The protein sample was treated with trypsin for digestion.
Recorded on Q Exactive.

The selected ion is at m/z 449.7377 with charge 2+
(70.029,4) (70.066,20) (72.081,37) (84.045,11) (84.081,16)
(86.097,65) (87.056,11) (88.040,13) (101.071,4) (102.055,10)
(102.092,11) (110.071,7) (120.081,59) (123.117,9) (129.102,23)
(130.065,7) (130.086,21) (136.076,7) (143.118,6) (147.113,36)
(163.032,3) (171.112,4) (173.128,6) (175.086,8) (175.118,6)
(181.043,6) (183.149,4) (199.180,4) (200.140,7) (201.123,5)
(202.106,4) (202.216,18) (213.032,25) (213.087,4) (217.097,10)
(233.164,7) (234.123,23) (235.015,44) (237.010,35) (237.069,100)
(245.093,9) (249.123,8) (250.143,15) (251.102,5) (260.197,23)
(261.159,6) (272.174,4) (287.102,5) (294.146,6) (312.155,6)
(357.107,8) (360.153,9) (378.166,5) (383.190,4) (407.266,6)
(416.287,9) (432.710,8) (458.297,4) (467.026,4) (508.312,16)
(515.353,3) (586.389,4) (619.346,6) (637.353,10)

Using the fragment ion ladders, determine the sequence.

For the precursor at m/z 449.7377 in charge state 2+, the neutral mass is 897.461 Da.

y-ion ladder, read starting at the C-terminus, from H2O plus a proton (19.018):
y1 147.113: +128.095 = K
y2 260.197: +113.084 = L/I
y3 407.266: +147.069 = F
y4 508.312: +101.046 = T
y5 637.353: +129.041 = E
Subtract the last y ion from the whole peptide (MH+): 261.12 = a gap consistent with F + N

Reading, N- to C-terminus: <gap 261.12>ETFLK (unresolved stretches are given as masses). L stands for leucine or isoleucine, which have the same mass.

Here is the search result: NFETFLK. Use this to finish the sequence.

NF accounts for the 261.12 gap (calc. 261.111).
Total: 897.460 Da calculated, 897.461 Da from the precursor.

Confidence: 95%
Peak identities:
- 84.045: immonium E-H2O
- 84.081: immonium K-NH3
- 86.097: immonium L/I
- 87.056: a1
- 102.055: immonium E
- 120.081: immonium F
- 129.102: y1-H2O
- 130.086: y1-NH3
- 147.113: y1
- 234.123: a2
- 245.093: b2-NH3
- 260.197: y2
- 360.153: int(FET-H2O)
- 378.166: int(FET)
- 407.266: y3
- 508.312: y4
- 619.346: y5-H2O
- 637.353: y5